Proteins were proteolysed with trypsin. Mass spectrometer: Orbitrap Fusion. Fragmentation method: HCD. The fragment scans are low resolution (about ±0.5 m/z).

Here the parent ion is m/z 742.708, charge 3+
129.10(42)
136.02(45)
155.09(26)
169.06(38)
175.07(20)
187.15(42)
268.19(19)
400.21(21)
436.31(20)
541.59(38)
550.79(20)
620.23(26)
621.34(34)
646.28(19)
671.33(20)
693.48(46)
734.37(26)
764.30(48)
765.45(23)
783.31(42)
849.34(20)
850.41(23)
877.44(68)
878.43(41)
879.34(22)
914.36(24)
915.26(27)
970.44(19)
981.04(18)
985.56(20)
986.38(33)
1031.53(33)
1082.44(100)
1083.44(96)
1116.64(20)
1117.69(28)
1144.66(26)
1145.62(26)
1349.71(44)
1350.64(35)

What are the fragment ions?
imm. Y at 136.02, y1 at 175.07, y3 at 400.21, y5 at 620.23, b12^2+ at 621.34, b7 at 764.30, b7 isotope at 765.45, y6 at 783.31, a8 at 849.34, b8 at 877.44, b8 isotope at 878.43, y7 at 914.36, y8 at 985.56, b10 at 1031.53, y9 at 1082.44, b11 at 1144.66, y12 at 1349.71, y12 isotope at 1350.64

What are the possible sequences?
GRSTYQALPGLPAMYGYPQR, 99%

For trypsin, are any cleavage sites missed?
1 missed: after R2.